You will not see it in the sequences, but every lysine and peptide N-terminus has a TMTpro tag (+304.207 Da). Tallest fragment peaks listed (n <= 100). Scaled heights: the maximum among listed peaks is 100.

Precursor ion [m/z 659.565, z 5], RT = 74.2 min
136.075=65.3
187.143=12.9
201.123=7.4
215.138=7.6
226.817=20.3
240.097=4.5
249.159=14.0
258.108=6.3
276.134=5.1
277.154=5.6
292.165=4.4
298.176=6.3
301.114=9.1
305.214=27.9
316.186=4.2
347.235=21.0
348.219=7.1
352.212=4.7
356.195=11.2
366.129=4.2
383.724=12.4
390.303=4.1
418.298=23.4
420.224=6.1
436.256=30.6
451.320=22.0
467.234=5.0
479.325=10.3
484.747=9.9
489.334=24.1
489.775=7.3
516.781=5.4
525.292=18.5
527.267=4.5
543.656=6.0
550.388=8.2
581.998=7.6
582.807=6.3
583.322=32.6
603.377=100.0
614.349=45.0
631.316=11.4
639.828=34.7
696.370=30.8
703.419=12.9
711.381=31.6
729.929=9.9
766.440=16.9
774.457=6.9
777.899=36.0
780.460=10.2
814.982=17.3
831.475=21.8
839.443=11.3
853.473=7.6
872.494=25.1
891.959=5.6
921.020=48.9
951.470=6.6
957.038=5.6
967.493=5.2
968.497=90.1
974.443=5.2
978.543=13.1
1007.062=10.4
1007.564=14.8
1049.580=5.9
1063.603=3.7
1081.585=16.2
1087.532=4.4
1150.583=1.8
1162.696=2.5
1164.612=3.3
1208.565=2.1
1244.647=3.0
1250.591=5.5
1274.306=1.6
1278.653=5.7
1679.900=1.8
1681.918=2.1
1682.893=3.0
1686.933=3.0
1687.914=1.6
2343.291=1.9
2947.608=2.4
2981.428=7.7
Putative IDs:
1. MFQQEVTITAPN[Deamidated]GLHTRPAAQFVK (confidence 99%)
PTMs: deamidation on N12; Elemental formula: C136[13C]14H239N35[15N]4O41S; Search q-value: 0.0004; Residues the ladder does not order: E5-T7, T9-A10, G13-L14, H15-F22
Ions assigned: 451.320 y1, 550.388 y2, 729.929 y10^2, 814.982 y12^2, 543.656 y12^3, 872.494 y13^2, 581.998 y13^3, 921.020 y14^2, 614.349 y14^3, 1007.062 y16^2, 1063.603 y17^2, 436.256 b1, 583.322 b2, 711.381 b3, 839.443 b4, 1150.583 b7-H2O, 298.176 int. TIT-H2O, 316.186 int. TIT, 305.214 tag ion, 1007.564 y16^2 iso1

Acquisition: Proteins were digested with trypsin. Recorded on Orbitrap Fusion Lumos.